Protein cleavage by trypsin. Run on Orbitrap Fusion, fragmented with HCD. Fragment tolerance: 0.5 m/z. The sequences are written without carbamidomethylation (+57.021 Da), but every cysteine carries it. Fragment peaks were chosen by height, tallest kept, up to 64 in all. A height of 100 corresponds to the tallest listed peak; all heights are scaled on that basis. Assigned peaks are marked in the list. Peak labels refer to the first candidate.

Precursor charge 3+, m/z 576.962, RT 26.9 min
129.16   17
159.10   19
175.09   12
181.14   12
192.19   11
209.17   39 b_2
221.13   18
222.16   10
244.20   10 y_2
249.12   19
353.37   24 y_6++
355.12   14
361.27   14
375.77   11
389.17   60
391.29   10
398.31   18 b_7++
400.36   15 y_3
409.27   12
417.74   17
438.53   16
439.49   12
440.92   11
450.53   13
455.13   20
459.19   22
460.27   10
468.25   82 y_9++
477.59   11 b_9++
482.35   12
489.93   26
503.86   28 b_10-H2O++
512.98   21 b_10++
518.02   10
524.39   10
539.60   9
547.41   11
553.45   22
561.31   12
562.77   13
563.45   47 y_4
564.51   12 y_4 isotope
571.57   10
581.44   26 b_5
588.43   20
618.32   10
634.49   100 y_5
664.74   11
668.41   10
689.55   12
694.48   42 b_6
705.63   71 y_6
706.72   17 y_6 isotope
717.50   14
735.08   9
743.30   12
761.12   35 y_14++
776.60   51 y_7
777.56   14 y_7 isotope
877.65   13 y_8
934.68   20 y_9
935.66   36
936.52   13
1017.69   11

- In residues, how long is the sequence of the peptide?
  A total of 16 residues.

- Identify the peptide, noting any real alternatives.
  AHEENLTGTAAAYRPK - almost certain

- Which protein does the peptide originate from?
  NADH:ubiquinone oxidoreductase 17.2 kD subunit (TK0001_5069, A0A2N9AWF8), residues 132 to 147 (not unique: other genes encoding it, 1).

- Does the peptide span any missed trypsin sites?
  No missed cleavages.